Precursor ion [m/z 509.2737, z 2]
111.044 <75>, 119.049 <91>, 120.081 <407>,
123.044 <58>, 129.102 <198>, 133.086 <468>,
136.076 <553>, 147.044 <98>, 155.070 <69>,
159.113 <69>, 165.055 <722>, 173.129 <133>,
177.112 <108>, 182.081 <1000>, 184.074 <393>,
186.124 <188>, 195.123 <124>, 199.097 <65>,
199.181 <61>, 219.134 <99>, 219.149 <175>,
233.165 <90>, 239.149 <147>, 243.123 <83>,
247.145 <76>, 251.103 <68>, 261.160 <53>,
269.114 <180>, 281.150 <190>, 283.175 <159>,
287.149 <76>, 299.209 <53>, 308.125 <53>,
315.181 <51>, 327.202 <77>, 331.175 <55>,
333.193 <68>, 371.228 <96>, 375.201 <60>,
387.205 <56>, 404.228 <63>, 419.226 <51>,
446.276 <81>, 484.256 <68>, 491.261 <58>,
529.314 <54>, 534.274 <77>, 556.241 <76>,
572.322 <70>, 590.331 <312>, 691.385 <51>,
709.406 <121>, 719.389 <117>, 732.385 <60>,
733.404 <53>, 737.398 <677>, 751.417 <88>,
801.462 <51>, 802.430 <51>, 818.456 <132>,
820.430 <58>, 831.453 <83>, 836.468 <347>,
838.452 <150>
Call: GKFASVFVY
Reliability: 99%
Mods: none
Theoretical neutral mass: 1016.5331 Da
Error: -0.3 ppm
Share of listed intensity explained: 48%
Protein match: Protein-associating with the carboxyl-terminal domain of ezrin (SCYL3, Q8IZE3)
Organism: Homo sapiens
Neutral mass: 1016.533 Da
Peak identities:
- 120.081: imm. F
- 136.076: imm. Y
- 182.081: y1
- 186.124: b2
- 219.149: VF-CO internal
- 247.145: VF internal
- 281.150: y2
- 315.181: b3-H2O
- 333.193: b3
- 387.205: b4-NH3
- 404.228: b4
- 491.261: b5
- 572.322: b6-H2O
- 590.331: b6
- 709.406: a7
- 719.389: b7-H2O
- 737.398: b7
- 818.456: b8-H2O
- 836.468: b8
Likely co-fragmented peptide: GKIFTFGSY/2 at m/z 510.26, with y2 269.114, b3 299.209, b4 446.276, b7 751.417, b8 838.452

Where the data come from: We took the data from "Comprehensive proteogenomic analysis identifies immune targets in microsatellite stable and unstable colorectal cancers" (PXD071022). The sample was sourced from Homo sapiens. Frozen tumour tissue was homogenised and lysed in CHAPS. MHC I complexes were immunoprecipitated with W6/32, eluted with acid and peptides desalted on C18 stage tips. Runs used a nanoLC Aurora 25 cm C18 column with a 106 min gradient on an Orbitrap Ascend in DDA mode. Sample details: material: primary tumor tissue (colon); clinical group: colorectal adenocarcinoma; extract: HLA class I peptides (W6/32 immunoprecipitation). The spectra come from peptides that were not subjected to protease digestion. Recorded on Orbitrap Ascend.